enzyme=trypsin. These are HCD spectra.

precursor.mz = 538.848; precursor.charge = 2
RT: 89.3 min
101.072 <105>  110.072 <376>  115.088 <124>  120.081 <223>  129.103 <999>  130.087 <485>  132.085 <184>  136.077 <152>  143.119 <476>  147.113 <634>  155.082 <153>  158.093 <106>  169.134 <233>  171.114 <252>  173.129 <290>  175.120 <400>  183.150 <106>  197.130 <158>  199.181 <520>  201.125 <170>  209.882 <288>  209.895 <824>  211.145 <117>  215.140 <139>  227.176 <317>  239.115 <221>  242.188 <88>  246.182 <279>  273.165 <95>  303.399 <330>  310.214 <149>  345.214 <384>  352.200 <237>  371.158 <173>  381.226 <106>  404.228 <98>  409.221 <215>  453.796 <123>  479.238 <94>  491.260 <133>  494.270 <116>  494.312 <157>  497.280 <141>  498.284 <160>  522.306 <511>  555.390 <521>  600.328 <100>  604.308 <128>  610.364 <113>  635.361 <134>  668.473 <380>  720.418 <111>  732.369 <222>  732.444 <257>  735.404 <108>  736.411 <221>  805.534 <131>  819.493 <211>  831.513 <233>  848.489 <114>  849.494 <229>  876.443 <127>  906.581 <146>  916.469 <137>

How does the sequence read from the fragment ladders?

With a charge of 2+, the precursor at m/z 538.848 amounts to 1075.681 Da as a neutral molecule.

y ladder (C-terminus first), start = water + proton (19.018):
y1 147.113: +128.095 = K
y2 246.182: +99.069 = V
y? 555.390: +309.208 = a stretch that the mass alone does not identify
y? 668.473: +113.083 = L/I
y? 805.534: +137.061 = H
y? 906.581: +101.047 = T
From the last y ion up to MH+: 170.11 = maybe A + V, or G + L/I; order not shown

The b ladder begins at 1.007 (a proton) and is read from the N-terminus:
b2 171.114: +170.107 = maybe A + V, or G + L/I; order not shown
b4 409.221: +238.107 = maybe H + T; order not shown
b5 522.306: +113.085 = L/I
b7 732.444: +210.138 = maybe L/I + P; order not shown
b8 831.513: +99.069 = V
From the last b ion up to MH+ less water: 227.17 = maybe K + V; order not shown

Result: (170.107 Da)THL(210.138 Da)VVK, incomplete where a mass is shown. Read L as L or I.

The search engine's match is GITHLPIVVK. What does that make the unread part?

- GI: calculated 170.106, observed 170.107
- PI: calculated 210.137, observed 210.138
The peptide's calculated mass is 1075.675 Da.

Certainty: very high
Peak assignments: 129.103 y(1)-H2O; 147.113 y(1); 555.390 y(5); 522.306 b(5); 130.087 y(1)-NH3; 143.119 a(2); 668.473 y(6); 110.072 imm H; 246.182 y(2); 732.444 b(7); 171.114 b(2); 352.200 int. ITH; 831.513 b(8); 409.221 b(4); 494.312 a(5); 310.214 int. PIV; 906.581 y(8); 805.534 y(7); 453.796 y(8)++; 381.226 a(4)